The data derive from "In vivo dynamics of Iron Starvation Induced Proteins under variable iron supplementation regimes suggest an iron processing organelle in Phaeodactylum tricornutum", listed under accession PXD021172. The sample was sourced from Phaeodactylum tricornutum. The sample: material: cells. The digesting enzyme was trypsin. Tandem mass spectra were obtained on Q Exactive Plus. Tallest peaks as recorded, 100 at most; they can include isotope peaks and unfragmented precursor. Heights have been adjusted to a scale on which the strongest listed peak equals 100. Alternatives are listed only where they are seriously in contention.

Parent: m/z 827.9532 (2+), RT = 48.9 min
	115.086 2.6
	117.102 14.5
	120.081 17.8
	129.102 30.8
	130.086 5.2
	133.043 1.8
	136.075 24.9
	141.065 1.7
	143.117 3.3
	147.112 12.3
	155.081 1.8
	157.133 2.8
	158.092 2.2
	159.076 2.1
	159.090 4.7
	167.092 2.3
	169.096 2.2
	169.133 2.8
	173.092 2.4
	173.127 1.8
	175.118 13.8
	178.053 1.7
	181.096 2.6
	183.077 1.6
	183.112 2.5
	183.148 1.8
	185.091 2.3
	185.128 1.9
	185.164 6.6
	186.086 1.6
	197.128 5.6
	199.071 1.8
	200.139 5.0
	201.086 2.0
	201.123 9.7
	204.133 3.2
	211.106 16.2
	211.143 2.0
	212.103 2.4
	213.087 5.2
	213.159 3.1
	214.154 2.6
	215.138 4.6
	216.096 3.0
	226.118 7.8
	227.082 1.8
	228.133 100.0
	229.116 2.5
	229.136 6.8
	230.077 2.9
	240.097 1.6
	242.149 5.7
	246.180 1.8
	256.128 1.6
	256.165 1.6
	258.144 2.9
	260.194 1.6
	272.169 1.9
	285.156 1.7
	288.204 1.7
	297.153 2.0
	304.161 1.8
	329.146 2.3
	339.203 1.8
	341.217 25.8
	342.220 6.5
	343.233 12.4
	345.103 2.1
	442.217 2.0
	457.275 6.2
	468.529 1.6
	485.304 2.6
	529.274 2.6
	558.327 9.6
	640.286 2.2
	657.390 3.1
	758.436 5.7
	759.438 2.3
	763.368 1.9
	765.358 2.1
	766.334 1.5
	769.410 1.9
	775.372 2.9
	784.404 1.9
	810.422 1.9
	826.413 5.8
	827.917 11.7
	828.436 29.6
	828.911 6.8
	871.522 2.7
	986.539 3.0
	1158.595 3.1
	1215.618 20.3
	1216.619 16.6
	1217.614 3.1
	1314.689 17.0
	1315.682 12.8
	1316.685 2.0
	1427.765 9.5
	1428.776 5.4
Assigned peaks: y1 +K = 147.112; y2 +V = 246.180; y3 +P = 343.233; y4 +N = 457.275; y5 +T = 558.327; y6 +V = 657.390; y7 +T = 758.436; y8 +L = 871.522; y9 +D = 986.539; y10 +D(+57.02) = 1158.595; y11 +G = 1215.618; y12 +V = 1314.689; y13 +I = 1427.765; b2 +VQ = 228.133; b3 +I = 341.217; y1-H2O = 129.102; y1-NH3 = 130.086; y14-H2O++ = 769.410; b2-NH3 = 211.106; a2 = 200.139; int(PV-CO) = 169.133; int(TV-CO) = 173.127; int(TV-H2O) = 183.112; int(IV-CO) = 185.164; int(PV) = 197.128; int(TV) = 201.123; int(NP) = 212.103; int(IV) = 213.159; int(QI-CO) = 214.154; int(LT) = 215.138; int(TN) = 216.096; int(DL) = 229.116; int(GD(+57.02)) = 230.077; int(QI) = 242.149; int(VGD(+57.02)) = 329.146; int(GD(+57.02)D) = 345.103; b2 M+1 = 229.136; b3 M+1 = 342.220; y7 M+1 = 759.438; y11 M+1 = 1216.619; y11 M+2 = 1217.614; y12 M+1 = 1315.682; y12 M+2 = 1316.685; y13 M+1 = 1428.776
Leading candidate: VQIVGD(+57.02)DLTVTNPVK
Match confidence: favoured, 80%
Not ruled out: VQIVGDD(+57.02)LTVTNPVK (outside chance, 10%)
Neutral mass: 1653.892 Da